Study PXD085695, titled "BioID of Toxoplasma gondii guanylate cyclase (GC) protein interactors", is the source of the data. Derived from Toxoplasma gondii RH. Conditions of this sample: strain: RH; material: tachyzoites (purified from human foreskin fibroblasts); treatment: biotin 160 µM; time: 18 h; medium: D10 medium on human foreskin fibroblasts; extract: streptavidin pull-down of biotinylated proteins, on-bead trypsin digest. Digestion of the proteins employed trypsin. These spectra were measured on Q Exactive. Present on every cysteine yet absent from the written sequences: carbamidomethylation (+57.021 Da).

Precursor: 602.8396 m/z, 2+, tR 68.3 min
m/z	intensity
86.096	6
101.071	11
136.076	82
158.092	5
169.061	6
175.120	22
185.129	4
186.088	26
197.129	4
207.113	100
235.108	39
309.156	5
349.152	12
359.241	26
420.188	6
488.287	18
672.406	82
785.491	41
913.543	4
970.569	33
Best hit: AYGQIALEAIR
Reliability: 99%
Molecular formula: C54H89N15O16; Bond coverage: 7 of 10; Observed mass: 1203.665 Da; Residues whose order the peaks leave open: A1-Y2, A6-L7, A9-I10
Annotation: L/I immonium = 86.096; Q immonium = 101.071; Y immonium = 136.076; y1-NH3 = 158.092; y1 = 175.120; IA internal = 185.129; GQ internal = 186.088; a2 = 207.113; b2 = 235.108; YGQ internal = 349.152; y3 = 359.241; b4 = 420.188; y4 = 488.287; y6 = 672.406; y7 = 785.491; y8 = 913.543; y9 = 970.569